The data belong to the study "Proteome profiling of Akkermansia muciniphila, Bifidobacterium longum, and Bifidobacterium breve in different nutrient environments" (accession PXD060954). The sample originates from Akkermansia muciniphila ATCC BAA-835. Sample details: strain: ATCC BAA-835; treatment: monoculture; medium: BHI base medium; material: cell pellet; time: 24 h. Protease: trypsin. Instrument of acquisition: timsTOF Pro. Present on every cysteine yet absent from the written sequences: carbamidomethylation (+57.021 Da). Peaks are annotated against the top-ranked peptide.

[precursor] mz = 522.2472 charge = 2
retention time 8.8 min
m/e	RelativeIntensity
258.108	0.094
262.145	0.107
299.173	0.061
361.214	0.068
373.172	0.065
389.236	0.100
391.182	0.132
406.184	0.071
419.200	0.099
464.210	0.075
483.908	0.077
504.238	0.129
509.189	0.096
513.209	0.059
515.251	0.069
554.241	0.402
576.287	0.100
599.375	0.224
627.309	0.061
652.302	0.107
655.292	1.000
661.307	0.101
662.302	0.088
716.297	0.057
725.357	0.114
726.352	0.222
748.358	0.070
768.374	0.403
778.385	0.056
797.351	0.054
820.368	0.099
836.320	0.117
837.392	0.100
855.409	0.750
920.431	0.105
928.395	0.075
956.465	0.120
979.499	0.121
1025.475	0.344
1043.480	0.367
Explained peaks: 258.108 b3-H2O; 373.172 y3-H2O; 391.182 y3; 419.200 y7-H2O++; 509.189 TYED internal; 554.241 y4; 655.292 y5; 768.374 y6; 837.392 y7-H2O; 855.409 y7; 956.465 y8; 1043.480 parent
Assignment: STSITYEDK (firm)
Modified residues: none; Elemental formula: C44H70N10O19; Calculated monoisotopic mass: 1042.4819 Da; Error: -1.9 ppm; Bonds covered: 6 of 8; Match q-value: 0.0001; Protein: Type II and III secretion system protein (Amuc_1638, B2UM14); Residues: 757-765; Taxon: Akkermansia muciniphila; Residues the ladder does not order: E7-K9